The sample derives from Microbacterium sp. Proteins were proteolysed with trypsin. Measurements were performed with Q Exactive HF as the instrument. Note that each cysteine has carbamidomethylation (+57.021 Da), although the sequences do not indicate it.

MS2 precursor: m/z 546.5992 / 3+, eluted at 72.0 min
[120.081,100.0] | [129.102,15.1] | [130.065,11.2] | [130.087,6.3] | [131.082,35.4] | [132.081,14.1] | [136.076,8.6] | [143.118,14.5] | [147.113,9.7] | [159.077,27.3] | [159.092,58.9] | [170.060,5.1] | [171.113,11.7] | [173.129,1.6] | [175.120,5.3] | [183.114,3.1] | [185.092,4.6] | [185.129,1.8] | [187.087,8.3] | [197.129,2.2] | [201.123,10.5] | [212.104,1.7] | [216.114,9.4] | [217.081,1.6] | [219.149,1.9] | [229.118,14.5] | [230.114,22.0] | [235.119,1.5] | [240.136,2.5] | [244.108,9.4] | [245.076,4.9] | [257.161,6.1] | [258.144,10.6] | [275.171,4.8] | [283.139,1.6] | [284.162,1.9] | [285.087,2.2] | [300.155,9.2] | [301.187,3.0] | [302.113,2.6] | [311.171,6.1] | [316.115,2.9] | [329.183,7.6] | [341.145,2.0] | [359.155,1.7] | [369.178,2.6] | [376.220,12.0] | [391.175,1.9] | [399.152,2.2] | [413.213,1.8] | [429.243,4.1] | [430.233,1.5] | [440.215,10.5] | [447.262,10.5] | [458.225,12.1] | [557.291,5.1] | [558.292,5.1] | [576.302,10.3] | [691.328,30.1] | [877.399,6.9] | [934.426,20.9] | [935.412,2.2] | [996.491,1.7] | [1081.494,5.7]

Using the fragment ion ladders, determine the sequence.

Precursor at m/z 546.5992 and 3+, hence neutral mass 1636.776 Da.

y ladder, starting at 19.018 for water plus a proton, read from the C-terminus:
y1 147.113: +128.095 = K
y2 275.171: +128.058 = Q
y3 376.220: +101.049 = T
y4 447.262: +71.042 = A
y5 576.302: +129.040 = E
y6 691.328: +115.026 = D
y7 877.399: +186.071 = W
y8 934.426: +57.027 = G
y9 1081.494: +147.068 = F
From the final y ion to the full peptide (MH+): 556.29 = an unresolved gap

Stepping through the b ions from the N-terminus, beginning from a proton (1.007):
b2 159.077: +158.070 = perhaps A + S, or G + T (order unknown)
b3 230.114: +71.037 = A
b4 329.183: +99.069 = V
b5 458.225: +129.042 = E
b6 557.291: +99.066 = V

That gives <158.070>AVEVFGWDEATQK; these steps do not settle the rest.

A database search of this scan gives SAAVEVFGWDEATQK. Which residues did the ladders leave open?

158.070 Da is SA, whose residues add up to 158.069.
Whole peptide: calculated 1636.773 Da, measured 1636.776.

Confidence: high
Fragment assignments: 120.081 (immonium F) | 129.102 (y1-H2O) | 130.087 (y1-NH3) | 131.082 (a2) | 143.118 (int AV-CO) | 147.113 (y1) | 159.077 (b2) | 159.092 (immonium W) | 171.113 (int AV) | 201.123 (int VE-CO) | 212.104 (b3-H2O) | 216.114 (int GW-CO) | 217.081 (int DE-CO) | 229.118 (int VE) | 230.114 (b3) | 244.108 (int GW) | 245.076 (int DE) | 257.161 (y2-H2O) | 258.144 (y2-NH3) | 275.171 (y2) | 300.155 (int AVE) | 301.187 (a4) | 302.113 (int WD) | 311.171 (b4-H2O) | 316.115 (int DEA) | 329.183 (b4) | 376.220 (y3) | 391.175 (int FGW) | 429.243 (y4-H2O) | 430.233 (y4-NH3) | 440.215 (b5-H2O) | 447.262 (y4) | 458.225 (b5) | 557.291 (b6) | 558.292 (y5-H2O) | 576.302 (y5) | 691.328 (y6) | 877.399 (y7) | 934.426 (y8) | 1081.494 (y9)